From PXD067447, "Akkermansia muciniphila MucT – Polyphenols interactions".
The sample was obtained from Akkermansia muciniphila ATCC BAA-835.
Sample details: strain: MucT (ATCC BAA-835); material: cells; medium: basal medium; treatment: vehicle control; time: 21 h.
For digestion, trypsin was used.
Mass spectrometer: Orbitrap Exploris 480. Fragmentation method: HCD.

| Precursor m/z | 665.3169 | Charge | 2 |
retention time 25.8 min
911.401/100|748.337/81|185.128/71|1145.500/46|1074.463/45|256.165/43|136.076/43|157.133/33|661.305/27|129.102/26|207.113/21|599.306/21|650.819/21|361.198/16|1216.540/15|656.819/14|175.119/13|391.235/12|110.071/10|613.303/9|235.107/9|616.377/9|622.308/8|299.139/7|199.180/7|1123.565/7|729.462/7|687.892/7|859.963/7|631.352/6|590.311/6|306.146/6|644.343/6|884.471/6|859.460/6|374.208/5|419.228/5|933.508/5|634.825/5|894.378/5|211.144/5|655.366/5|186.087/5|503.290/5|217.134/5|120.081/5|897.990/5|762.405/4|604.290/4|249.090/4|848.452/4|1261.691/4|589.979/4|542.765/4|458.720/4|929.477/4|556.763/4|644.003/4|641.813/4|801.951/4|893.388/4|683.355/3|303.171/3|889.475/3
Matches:
* LAAYYSGNEWR - 99%
Mods: none | Chemical formula: C61H84N16O18 | Bonds covered: 9 of 10 | Protein: Uncharacterized protein (Amuc_0826, B2UQC4) | Protein positions: 189-199
Assigned peaks: y1 175.119, y2 361.198, y4 604.290, y5 661.305, y6 748.337, y7 911.401, y8 1074.463, y9 1145.500, y10 1216.540, b2 185.128, b3 256.165, b4 419.228, y7-H2O 893.388, y7-NH3 894.378, a2 157.133, a4 391.235, internal AY-CO 207.113, internal AY 235.107, internal AAY 306.146, immonium Y 136.076